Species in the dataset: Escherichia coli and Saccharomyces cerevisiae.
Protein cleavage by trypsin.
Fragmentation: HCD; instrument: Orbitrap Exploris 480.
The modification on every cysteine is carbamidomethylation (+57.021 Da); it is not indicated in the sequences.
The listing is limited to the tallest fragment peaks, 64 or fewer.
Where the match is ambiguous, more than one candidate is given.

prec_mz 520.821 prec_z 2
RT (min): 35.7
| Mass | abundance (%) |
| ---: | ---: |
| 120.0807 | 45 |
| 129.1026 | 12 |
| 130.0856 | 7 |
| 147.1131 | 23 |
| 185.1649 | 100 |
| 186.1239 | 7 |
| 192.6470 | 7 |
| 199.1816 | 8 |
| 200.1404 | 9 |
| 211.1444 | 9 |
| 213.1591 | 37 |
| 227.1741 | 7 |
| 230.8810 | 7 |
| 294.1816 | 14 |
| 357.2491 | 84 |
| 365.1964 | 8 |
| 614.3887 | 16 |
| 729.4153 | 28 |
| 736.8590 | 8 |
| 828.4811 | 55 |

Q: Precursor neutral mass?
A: 1039.627 Da. Working: subtract the proton mass 1.00728 from the m/z, then multiply by 2.

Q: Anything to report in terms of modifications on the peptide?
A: No, none.

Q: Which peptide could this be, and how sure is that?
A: LVVDGSIPLK 99%

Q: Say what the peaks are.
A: 129.1026 (y1-H2O), 130.0856 (y1-NH3), 147.1131 (y1), 185.1649 (a2), 211.1444 (IP internal), 213.1591 (b2), 357.2491 (y3), 614.3887 (y6), 729.4153 (y7), 828.4811 (y8)

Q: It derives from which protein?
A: Hydrogenase-2 small chain (hybO, P69743, Escherichia coli), residues 115 to 124.

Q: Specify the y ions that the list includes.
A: y1, y3, y6, y7 and y8.